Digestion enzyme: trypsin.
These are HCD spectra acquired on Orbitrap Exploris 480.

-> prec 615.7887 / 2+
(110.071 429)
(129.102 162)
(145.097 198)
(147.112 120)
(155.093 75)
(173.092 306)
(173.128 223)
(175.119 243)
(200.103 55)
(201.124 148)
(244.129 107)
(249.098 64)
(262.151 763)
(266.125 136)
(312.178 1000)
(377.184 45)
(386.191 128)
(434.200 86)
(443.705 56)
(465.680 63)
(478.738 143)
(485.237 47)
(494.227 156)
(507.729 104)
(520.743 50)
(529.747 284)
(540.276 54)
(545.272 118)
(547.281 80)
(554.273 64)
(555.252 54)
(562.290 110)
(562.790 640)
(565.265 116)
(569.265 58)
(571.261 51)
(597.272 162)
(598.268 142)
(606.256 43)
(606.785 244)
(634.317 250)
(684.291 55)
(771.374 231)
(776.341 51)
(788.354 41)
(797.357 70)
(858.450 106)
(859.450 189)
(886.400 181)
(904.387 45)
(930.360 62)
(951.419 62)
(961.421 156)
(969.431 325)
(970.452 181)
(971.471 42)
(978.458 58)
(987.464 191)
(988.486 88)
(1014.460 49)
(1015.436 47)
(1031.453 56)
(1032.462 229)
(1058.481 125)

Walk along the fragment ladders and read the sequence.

The neutral mass calculated from the precursor m/z 615.7887 and charge 2+ is 1229.563 Da.

We read the y series from the C-terminus, starting from water plus a proton (19.018):
y1 175.119: +156.101 = R
y2 262.151: +87.032 = S
y4 434.200: +172.049 = tentatively D + G, order unknown
y5 547.281: +113.081 = L/I
y6 634.317: +87.036 = S
y7 771.374: +137.057 = H
y8 886.400: +115.026 = D
y10 1058.481: +172.081 = tentatively A + T, order unknown
Remainder from the last y ion to MH+: 172.09 = tentatively A + T, order unknown

Take a proton (1.007) as the start and read the b series from the N-terminus:
b2 173.092: +172.085 = tentatively A + T, order unknown
b3 244.129: +71.037 = A
b? 684.291: +440.162 = an unread stretch
b? 969.431: +285.140 = tentatively E + R, or V + W, order unknown
Delta mass, final b ion to full peptide (MH+ minus water): 243.13 = tentatively D + K, or R + S, order unknown

The complement of y 886.400 lies 101.05 from b 244.129: T

Sequence with mass gaps: (172.085 Da)ATDHSL(172.049 Da)SR. Mass does not tell L from I, so L stands for either.

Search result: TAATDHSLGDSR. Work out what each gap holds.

172.085: TA, 172.085 by calculation
172.049: GD, 172.048 by calculation
Calculated mass 1229.564 Da; observed 1229.563 Da.

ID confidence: 0.99
Explained peaks:
262.151 y2
110.071 Imm-H
969.431 b10
173.092 b2
529.747 y10^2
634.317 y6
606.785 precursor-H2O^2
175.119 y1
771.374 y7
173.128 internal SL-CO
145.097 a2
886.400 y8
494.227 y9^2
201.124 internal SL
386.191 y7^2
1058.481 y10
565.265 y11^2
244.129 b3
434.200 y4
547.281 y5
951.419 b10-H2O
443.705 y8^2
684.291 b7
520.743 y10-H2O^2